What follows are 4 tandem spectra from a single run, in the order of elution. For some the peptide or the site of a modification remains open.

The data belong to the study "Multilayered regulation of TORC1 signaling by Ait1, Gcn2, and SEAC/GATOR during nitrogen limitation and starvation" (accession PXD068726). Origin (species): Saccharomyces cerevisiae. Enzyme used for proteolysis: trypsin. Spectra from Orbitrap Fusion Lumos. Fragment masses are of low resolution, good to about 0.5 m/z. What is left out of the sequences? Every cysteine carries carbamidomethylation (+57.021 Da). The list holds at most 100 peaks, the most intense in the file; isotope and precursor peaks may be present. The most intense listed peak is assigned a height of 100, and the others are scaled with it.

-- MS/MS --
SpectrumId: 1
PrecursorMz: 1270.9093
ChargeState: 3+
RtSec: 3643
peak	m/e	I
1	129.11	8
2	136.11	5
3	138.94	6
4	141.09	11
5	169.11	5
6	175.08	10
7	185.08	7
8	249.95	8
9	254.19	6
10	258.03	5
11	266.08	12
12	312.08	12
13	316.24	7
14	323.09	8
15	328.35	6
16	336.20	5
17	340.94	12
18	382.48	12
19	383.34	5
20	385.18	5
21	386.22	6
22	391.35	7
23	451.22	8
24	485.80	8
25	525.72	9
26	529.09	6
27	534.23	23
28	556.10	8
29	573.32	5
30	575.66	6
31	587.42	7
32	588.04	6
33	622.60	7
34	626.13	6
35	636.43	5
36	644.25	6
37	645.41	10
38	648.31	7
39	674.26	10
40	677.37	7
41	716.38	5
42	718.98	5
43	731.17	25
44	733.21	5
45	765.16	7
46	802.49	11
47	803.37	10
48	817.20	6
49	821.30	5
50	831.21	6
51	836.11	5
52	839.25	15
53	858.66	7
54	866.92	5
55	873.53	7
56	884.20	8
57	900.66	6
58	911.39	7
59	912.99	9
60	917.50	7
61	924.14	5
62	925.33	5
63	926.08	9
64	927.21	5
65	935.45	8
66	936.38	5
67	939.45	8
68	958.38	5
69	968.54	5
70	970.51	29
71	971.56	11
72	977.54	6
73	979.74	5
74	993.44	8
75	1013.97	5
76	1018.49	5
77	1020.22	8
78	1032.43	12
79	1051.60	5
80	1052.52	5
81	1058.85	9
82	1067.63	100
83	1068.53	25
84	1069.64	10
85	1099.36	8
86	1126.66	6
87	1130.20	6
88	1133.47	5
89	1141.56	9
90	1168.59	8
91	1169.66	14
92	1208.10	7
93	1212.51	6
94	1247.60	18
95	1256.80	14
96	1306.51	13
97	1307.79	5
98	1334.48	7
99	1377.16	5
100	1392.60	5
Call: NNFNQGVEEDPLNDQFASSRSLS[+79.9663]LPS[+79.9663]SGADAVKR picked at isotope +1
Est. probability: 20%
Also possible: NNFNQGVEEDPLNDQFASSRSLS[+79.9663]LPSS[+79.9663]GADAVKR picked at isotope +1 (10%); NNFNQGVEEDPLNDQFAS[+79.9663]SRSLSLPS[+79.9663]SGADAVKR picked at isotope +1 (10%); NNFNQGVEEDPLNDQFASSRS[+79.9663]LSLPS[+79.9663]SGADAVKR picked at isotope +1 (10%); other (50%)
Annotated peaks, taking the likeliest candidate:
175.08  y1
534.23  y10²⁺
674.26  y12²⁺
716.38  y7
731.17  y13²⁺
926.08  y18-H3PO4²⁺
939.45  y17²⁺
970.51  y9
971.56  y9+i
1032.43  b9
1067.63  y10
1068.53  y10+i
1306.51  b23-H2O²⁺

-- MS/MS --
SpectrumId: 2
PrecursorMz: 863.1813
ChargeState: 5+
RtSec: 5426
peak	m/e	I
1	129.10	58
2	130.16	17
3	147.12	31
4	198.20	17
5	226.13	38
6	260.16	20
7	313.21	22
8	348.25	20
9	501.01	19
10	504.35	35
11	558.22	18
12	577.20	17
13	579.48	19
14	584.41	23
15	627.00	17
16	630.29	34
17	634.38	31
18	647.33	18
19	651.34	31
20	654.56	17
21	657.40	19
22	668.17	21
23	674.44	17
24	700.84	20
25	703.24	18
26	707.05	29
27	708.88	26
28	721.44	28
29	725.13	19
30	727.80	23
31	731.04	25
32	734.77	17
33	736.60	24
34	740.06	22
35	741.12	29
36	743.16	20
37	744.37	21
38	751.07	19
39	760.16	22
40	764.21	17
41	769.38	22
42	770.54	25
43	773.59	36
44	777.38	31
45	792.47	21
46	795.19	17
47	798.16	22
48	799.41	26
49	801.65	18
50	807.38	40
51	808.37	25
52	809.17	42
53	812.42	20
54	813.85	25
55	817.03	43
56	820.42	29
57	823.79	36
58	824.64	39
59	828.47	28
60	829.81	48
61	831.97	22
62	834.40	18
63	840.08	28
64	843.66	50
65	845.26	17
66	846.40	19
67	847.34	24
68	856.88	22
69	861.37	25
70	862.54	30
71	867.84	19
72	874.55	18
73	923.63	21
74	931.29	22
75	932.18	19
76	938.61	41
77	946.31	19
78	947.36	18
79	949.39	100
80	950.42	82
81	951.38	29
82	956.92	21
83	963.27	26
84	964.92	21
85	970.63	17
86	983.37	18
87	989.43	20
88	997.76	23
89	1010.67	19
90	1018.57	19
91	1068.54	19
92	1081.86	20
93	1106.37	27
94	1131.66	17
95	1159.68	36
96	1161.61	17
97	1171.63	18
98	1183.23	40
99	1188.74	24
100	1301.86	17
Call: RNYSISIDPLHDNS[+79.9663]NNNT[+79.9663]DDDHPNTITSPRPNSTSNK picked at isotope +1
Est. probability: 55%
Also possible: RNYSISIDPLHDNS[+79.9663]NNNTDDDHPNT[+79.9663]ITSPRPNSTSNK picked at isotope +1 (10%); RNYSISIDPLHDNSNNNT[+79.9663]DDDHPNT[+79.9663]ITSPRPNSTSNK picked at isotope +1 (5%); other (30%)
Annotated peaks, taking the likeliest candidate:
129.10  a1 or y1-H2O
147.12  y1
348.25  y3
501.01  y9²⁺
634.38  b5
651.34  y12²⁺
721.44  b6
807.38  y15²⁺
834.40  b7
843.66  p-H3PO4⁵⁺
949.39  b8
1159.68  b10
1171.63  y11-NH3
1188.74  y11

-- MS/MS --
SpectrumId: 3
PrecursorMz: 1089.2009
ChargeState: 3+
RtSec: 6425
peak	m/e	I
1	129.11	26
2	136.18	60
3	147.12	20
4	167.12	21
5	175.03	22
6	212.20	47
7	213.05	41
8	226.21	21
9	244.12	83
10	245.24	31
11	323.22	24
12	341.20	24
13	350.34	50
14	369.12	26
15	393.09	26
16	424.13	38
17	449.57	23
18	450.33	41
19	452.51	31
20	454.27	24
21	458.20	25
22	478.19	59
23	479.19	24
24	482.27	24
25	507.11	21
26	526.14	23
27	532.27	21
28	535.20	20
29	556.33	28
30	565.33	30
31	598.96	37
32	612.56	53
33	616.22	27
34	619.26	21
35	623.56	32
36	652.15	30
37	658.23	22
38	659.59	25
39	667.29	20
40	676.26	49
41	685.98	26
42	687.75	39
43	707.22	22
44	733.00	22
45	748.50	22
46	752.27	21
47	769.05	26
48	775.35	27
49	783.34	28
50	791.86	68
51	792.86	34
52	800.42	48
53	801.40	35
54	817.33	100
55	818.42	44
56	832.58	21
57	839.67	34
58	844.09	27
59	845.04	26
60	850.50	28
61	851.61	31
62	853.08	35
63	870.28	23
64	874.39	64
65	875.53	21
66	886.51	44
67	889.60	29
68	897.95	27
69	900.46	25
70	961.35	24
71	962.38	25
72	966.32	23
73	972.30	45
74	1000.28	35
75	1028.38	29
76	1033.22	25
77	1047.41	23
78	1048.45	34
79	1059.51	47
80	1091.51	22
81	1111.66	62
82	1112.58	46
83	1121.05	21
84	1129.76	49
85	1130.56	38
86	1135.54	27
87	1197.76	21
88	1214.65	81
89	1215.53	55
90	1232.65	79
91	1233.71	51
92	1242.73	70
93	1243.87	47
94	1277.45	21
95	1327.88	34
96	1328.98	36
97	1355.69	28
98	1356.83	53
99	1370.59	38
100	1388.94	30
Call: LNLHPTPTPGTIIPNPDSS[+79.9663]PSSGSPTSSAAQR picked at isotope +1
Est. probability: 80%
Also possible: LNLHPTPTPGTIIPNPDS[+79.9663]SPSSGSPTSSAAQR picked at isotope +1 (15%)
Annotated peaks, taking the likeliest candidate:
175.03  y1
323.22  b3-H2O
341.20  b3
478.19  b4
479.19  b4+i
532.27  y5
565.33  b11²⁺
619.26  y6
658.23  b6-H2O
676.26  b6
752.27  y16-H3PO4²⁺
817.33  y8
818.42  y8+i
832.58  b16²⁺
874.39  b8
875.53  b8+i
897.95  y18-H2O²⁺
961.35  y10
1028.38  b10
1048.45  y11
1135.54  y12
1232.65  y13
1233.71  y13+i
1242.73  b12
1243.87  b12+i
1355.69  b13

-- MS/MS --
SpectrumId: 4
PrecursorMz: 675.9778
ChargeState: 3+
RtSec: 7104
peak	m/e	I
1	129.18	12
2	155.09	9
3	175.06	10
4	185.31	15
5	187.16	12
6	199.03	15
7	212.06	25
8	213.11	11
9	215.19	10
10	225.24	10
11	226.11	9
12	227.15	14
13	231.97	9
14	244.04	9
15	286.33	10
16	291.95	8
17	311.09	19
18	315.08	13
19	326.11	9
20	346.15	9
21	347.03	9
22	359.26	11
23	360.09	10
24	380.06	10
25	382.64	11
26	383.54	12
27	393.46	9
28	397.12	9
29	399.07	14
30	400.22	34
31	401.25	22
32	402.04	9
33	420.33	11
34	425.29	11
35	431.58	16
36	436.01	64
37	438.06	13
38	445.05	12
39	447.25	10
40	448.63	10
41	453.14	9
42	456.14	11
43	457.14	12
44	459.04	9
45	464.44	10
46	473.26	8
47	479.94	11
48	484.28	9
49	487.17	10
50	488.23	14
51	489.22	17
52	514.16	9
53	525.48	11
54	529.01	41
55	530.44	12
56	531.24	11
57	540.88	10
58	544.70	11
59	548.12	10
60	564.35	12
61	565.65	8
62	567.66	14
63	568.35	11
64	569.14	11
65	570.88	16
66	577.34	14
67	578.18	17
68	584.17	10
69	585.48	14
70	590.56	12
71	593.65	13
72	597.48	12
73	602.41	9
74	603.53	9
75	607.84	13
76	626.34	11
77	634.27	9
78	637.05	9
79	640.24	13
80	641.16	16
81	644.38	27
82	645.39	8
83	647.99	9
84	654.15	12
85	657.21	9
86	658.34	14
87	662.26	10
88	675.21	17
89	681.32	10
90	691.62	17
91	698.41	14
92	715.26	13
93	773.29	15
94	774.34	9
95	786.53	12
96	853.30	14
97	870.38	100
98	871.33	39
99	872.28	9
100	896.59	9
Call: TS[+79.9663]SQLSFPNIPEDEPQR picked at isotope +1
Est. probability: 30%
Also possible: T[+79.9663]SSQLSFPNIPEDEPQR picked at isotope +1 (25%); TSS[+79.9663]QLSFPNIPEDEPQR picked at isotope +1 (20%); TSSQLS[+79.9663]FPNIPEDEPQR picked at isotope +1 (10%)
Annotated peaks, taking the likeliest candidate:
175.06  y1
400.22  y3
436.01  y7²⁺
529.01  b10-H3PO4²⁺
644.38  y5
645.39  y5+i
773.29  y6
774.34  y6+i
870.38  y7
871.33  y7+i